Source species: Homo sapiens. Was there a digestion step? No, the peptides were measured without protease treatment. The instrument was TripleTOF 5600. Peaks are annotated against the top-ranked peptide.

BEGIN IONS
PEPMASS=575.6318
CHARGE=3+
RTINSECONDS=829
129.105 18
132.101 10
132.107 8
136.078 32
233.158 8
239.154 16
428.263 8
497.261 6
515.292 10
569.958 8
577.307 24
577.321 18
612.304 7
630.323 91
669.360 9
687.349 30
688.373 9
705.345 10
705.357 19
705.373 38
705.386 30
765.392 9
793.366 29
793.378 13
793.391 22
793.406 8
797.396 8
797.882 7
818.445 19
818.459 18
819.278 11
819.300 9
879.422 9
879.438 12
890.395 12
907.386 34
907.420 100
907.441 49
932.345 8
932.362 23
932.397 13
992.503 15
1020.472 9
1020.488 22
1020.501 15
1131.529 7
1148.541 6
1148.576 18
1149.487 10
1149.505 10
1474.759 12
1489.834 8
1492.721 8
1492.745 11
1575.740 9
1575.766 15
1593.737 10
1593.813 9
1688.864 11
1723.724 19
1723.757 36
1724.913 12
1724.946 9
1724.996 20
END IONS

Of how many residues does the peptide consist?
The peptide is 15 residues long.

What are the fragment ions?
132.101 -> y1, 136.078 -> imm Y, 428.263 -> b4, 515.292 -> b5, 569.958 -> parent-NH3³⁺, 577.321 -> y5, 612.304 -> b6-H2O, 630.323 -> b6, 705.373 -> y6, 765.392 -> a7, 793.378 -> b7, 797.396 -> b14²⁺, 818.459 -> y7, 890.395 -> b8-NH3, 907.420 -> b8, 1020.501 -> b9, 1131.529 -> b10-NH3, 1148.576 -> b10, 1492.745 -> b13, 1575.766 -> b14-H2O, 1593.813 -> b14

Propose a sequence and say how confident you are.
GRTLSDYNIQKESTL - 0.99

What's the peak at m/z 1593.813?
m/z 1593.813 is b14: the first 14 residues (GRTLSDYNIQKEST), charge 1+.

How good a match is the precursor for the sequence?
Error -0.3 ppm vs. calculated m/z 575.6320.

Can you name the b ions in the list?
b4, b5, b6, b7, b8, b9, b10, b13 and b14.